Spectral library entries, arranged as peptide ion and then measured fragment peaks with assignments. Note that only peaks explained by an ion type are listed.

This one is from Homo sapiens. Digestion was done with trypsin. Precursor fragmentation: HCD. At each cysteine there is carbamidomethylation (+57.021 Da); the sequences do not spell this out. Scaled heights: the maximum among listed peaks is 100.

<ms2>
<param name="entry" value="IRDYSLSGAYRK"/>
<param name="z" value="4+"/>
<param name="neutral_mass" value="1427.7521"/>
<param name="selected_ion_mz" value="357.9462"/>
<mz>112.087 117.066 129.103 130.087 136.076 145.061 147.113 173.129 201.124 216.097 251.103 253.166 260.648 270.193 272.136 303.214 341.186 385.220 435.198 449.253 520.289 522.232 537.316 548.284 577.314 594.337 607.320 617.305 635.315 664.348 681.369</mz>
<intensity>6 18 7 8 100 34 11 83 26 7 11 49 8 23 9 11 6 81 6 8 25 17 36 37 8 86 28 39 63 8 96</intensity>
<annotation>"R-NH3 immonium" "SG-CO internal" "y1-H2O" "y1-NH3" "Y immonium" "SG internal" "y1" "SL-CO internal" "SL internal" "SGA internal" "YS internal" "b2-NH3" "y4-NH3²⁺" "b2" "RD internal" "y2" "y6²⁺" "b3" "RDY internal" "y3-NH3" "y4-NH3" "RDYS internal" "y4" "b4" "y5-NH3" "y5" "a5" "b5-H2O" "b5" "y6-NH3" "y6"</annotation>
</ms2>
ID confidence: confident, 99%

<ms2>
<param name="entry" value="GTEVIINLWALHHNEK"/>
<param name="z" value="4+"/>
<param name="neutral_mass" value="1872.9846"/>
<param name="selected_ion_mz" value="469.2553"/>
<mz>110.071 129.102 131.082 141.066 147.113 159.076 159.092 185.165 200.139 201.123 213.160 228.134 229.118 270.109 276.155 288.119 332.662 341.218 359.192 369.177 387.187 389.204 390.198 424.722 472.277 482.260 500.272 509.248 517.762 527.257 574.304 622.813 631.326 664.317 679.356 679.856 687.869 727.401 735.898 736.398 744.411 777.402 848.440 1034.520</mz>
<intensity>8 21 36 15 10 30 32 16 14 25 10 20 17 27 8 25 10 10 9 9 48 8 7 62 10 21 33 12 100 14 46 27 98 18 22 22 53 8 9 9 24 12 19 10</intensity>
<annotation>"H immonium" "y1-H2O" "a2" "b2-H2O" "y1" "b2" "W immonium" "VI-CO internal" "IN-CO internal" "EV-CO internal" "VI internal" "IN internal" "EV internal" "b3-H2O" "y2" "b3" "y5²⁺" "IIN internal" "a4" "b4-H2O" "b4" "y6²⁺" "y3" "y7²⁺" "a5" "b5-H2O" "b5" "y4-H2O" "y8²⁺" "y4" "y9²⁺" "y10-NH3²⁺" "y10²⁺" "y5" "y11-NH3²⁺" "y11-NH3²⁺ isotope" "y11²⁺" "b7" "y12-NH3²⁺" "y12-NH3²⁺ isotope" "y12²⁺" "y6" "y7" "y8"</annotation>
</ms2>
ID confidence: confident, 99%

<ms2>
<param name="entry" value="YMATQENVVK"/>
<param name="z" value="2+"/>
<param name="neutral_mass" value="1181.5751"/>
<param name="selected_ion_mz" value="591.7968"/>
<mz>129.103 130.087 136.076 147.114 173.092 228.172 246.183 267.117 295.112 366.149 409.223 435.739 459.295 467.199 501.262 588.334 699.377 716.404 800.418 817.447 870.474 871.448 888.480 1019.523</mz>
<intensity>3 1 34 8 2 1 4 76 30 6 2 2 3 2 4 7 4 14 2 33 8 3 100 13</intensity>
<annotation>"y1-H2O" "y1-NH3" "Y immonium" "y1" "AT internal" "y2-H2O" "y2" "a2" "b2" "b3" "y7²⁺" "y8-H2O²⁺" "y4" "b4" "y9-H2O²⁺" "y5" "y6-NH3" "y6" "y7-NH3" "y7" "y8-H2O" "y8-NH3" "y8" "y9"</annotation>
</ms2>
ID confidence: confident, 99%